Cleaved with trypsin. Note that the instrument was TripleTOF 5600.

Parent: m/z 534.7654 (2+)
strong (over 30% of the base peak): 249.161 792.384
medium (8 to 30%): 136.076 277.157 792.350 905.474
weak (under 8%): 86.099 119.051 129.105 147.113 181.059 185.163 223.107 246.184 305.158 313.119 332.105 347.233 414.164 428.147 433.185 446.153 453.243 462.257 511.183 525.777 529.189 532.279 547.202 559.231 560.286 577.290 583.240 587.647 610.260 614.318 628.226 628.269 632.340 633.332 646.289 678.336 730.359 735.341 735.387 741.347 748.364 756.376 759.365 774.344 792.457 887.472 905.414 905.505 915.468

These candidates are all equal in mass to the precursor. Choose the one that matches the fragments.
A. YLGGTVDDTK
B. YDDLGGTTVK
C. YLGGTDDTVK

Answer: C

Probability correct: 0.99
Fragment assignments:
86.099,imm L/I
136.076,imm Y
147.113,y1
246.184,y2
249.161,a2
277.157,b2
347.233,y3
453.243,y9^2
462.257,y4
577.290,y5
678.336,y6
792.384,y8
887.472,y9-H2O
905.474,y9